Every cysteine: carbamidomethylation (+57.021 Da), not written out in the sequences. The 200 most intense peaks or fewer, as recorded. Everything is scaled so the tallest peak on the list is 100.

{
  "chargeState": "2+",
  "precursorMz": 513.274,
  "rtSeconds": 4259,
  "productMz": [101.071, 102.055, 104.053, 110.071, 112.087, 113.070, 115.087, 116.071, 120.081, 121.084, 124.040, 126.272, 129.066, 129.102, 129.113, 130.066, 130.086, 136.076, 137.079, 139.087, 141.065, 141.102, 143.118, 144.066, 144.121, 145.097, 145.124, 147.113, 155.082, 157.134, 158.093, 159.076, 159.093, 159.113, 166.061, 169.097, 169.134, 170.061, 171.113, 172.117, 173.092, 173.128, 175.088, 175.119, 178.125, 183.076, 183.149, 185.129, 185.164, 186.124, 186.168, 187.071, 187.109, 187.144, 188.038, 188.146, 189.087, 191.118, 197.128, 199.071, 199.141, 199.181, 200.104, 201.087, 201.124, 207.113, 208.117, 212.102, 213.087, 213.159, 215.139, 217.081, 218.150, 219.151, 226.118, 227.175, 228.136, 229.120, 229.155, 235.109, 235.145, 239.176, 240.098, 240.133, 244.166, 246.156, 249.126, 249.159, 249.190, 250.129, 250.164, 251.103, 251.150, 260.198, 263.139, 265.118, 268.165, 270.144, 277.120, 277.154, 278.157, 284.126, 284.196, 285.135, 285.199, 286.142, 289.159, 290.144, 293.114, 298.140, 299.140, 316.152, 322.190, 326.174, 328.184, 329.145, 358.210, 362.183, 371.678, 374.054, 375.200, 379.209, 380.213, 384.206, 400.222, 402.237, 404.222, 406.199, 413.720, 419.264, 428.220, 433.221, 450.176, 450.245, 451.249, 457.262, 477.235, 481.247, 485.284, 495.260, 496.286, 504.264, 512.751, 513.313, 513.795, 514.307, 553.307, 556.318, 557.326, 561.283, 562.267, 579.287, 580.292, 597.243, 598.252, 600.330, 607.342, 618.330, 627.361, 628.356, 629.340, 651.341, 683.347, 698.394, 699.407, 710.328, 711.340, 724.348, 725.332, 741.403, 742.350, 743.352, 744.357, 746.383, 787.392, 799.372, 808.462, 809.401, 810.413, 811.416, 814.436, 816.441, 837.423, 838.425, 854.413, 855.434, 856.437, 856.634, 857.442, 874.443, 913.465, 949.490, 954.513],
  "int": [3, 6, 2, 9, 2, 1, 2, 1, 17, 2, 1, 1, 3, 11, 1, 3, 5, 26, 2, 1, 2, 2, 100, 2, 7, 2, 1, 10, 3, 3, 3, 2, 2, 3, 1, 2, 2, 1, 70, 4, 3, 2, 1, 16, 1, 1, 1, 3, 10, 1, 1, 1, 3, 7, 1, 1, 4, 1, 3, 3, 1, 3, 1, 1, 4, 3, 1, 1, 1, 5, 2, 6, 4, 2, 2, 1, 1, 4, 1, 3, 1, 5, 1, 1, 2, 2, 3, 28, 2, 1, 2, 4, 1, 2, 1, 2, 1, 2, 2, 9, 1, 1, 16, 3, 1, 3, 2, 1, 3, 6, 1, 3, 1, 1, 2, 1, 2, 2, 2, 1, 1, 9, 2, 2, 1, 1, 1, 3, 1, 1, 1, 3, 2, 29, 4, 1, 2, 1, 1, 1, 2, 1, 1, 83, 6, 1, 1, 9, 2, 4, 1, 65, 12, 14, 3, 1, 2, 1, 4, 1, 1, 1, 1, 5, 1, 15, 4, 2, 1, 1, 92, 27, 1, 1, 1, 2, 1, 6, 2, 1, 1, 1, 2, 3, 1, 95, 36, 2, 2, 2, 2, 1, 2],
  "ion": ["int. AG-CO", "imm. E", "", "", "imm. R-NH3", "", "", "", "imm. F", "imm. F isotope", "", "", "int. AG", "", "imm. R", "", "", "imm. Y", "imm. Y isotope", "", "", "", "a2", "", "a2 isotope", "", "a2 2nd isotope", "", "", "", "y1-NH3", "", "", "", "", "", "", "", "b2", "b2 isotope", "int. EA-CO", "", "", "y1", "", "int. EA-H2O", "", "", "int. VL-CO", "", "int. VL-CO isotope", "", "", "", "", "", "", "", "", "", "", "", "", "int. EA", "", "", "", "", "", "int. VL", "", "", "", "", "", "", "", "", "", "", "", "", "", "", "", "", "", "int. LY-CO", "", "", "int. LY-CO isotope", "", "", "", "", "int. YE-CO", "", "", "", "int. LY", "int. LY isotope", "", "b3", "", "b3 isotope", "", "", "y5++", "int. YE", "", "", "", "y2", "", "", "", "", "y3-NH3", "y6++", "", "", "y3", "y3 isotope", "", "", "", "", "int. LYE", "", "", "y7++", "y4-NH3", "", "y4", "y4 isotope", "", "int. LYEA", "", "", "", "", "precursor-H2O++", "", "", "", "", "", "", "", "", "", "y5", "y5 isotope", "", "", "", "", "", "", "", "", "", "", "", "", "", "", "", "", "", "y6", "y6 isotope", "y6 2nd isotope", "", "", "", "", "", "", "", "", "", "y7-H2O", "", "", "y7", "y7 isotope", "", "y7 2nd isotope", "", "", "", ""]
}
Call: AVLYEAGFR
Confidence: secure, 99%
Mods: none
Monoisotopic mass: 1024.5342 Da
Share of listed intensity explained: 64%
Bond coverage: 7 of 8
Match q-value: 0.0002
Precursor neutral mass: 1024.533 Da

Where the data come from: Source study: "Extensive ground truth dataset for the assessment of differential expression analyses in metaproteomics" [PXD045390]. The peptides come from proteins digested with trypsin. Instrument and fragmentation method: Orbitrap Exploris 480, HCD.